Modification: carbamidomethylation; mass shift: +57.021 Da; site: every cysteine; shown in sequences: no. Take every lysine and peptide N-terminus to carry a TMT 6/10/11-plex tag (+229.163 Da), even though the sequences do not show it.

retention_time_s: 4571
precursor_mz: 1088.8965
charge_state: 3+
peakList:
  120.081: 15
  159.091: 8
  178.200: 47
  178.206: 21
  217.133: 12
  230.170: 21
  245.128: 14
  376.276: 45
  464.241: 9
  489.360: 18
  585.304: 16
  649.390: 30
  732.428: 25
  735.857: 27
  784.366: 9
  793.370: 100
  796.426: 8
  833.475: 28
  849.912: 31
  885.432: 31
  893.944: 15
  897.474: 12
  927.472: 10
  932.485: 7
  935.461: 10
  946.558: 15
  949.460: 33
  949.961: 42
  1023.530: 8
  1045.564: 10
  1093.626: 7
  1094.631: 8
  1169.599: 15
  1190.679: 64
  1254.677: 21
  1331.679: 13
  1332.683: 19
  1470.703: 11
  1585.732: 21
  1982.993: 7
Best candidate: GREPEEIEWDDLAQLPFLTM[Oxidation]CIK 0.99
Calculated monoisotopic mass: 3263.6612 Da
Share of listed intensity explained: 83%
Bonds covered: 13 of 22
Protein match: Leukotriene-B4 omega-hydroxylase 3 (Cyp4f14, Q9EP75)
Observed mass: 3263.668 Da
Residues whose order the peaks leave open: G1-E6, I7-E8, W9-D10, P16-L18
Annotated peaks:
| m/z | ion |
|---|---|
| 120.081 | imm F |
| 159.091 | imm W |
| 217.133 | internal PF-CO |
| 230.170 | intact tag |
| 245.128 | internal PF |
| 376.276 | y1 |
| 464.241 | b6^2 |
| 489.360 | y2 |
| 585.304 | b8^2 |
| 649.390 | y3 |
| 732.428 | y4-CH4SO |
| 735.857 | b10^2 |
| 784.366 | b11-H2O^2 |
| 793.370 | b11^2 |
| 796.426 | y4 |
| 833.475 | y5-CH4SO |
| 849.912 | b12^2 |
| 885.432 | b13^2 |
| 897.474 | y5 |
| 927.472 | b6 |
| 946.558 | y6-CH4SO |
| 949.460 | b14^2 |
| 949.961 | b14^2 M+1 |
| 1023.530 | b7-NH3 |
| 1093.626 | y7-CH4SO |
| 1094.631 | y7-CH4SO M+1 |
| 1169.599 | b8 |
| 1190.679 | y8-CH4SO |
| 1254.677 | y8 |
| 1470.703 | b10 |
| 1585.732 | b11 |

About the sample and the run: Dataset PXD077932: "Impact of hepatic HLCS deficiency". Sample origin: Mus musculus. Sample details: run type: fraction series; material: liver; genotype: Hlcs floxed; time: 24 h fasted; tmt mix: eGFP-injected control and iCre-injected Hlcs liver knockout; fraction: 5. The protease here was trypsin. The spectra come from Orbitrap Fusion Lumos, and fragmentation was by HCD.